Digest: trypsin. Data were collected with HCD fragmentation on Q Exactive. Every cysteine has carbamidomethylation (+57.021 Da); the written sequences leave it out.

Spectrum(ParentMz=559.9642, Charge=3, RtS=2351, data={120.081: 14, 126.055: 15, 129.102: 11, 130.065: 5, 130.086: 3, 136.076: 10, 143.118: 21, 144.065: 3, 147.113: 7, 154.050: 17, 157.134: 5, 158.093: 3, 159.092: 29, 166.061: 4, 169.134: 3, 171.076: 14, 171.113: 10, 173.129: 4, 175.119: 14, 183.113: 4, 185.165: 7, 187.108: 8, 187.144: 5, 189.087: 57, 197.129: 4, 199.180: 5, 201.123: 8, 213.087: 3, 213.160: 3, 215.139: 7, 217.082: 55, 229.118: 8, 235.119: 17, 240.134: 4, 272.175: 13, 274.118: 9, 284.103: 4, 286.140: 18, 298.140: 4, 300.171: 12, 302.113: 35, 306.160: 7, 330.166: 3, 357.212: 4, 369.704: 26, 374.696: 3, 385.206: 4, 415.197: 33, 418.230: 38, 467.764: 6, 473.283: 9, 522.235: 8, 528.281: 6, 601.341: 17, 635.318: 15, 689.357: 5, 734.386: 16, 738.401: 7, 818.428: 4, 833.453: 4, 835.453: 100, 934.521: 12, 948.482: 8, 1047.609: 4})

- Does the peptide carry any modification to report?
  No, none.

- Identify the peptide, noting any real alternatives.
  SELDWLVPHQANLR
Assignment confidence: 99%
Not ruled out: -

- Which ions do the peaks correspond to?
  175.119  y1 +R
473.283  y4 +ANL
601.341  y5 +Q
738.401  y6 +H
369.704  y6++
835.453  y7 +P
418.230  y7++
934.521  y8 +V
467.764  y8++
1047.609  y9 +L
217.082  b2 +SE
330.166  b3 +L
158.093  y1-NH3
818.428  y7-NH3
189.087  a2
169.134  int(VP-CO)
185.165  int(LV-CO)
197.129  int(VP)
201.123  int(LD-CO)
213.160  int(LV)
229.118  int(LD)
235.119  int(PH)
272.175  int(WL-CO)
274.118  int(DW-CO)
300.171  int(WL)
302.113  int(DW)
415.197  int(LDW)
528.281  int(LDWL)
159.092  Imm-W
Another precursor seems to contribute: GIDVVLSEMR, 2+, precursor 559.80. Ions: b2 171.113, b3 286.140, y2 306.160, b4 385.206, y4 522.235, y5 635.318, y6 734.386, y7 833.453, y8 948.482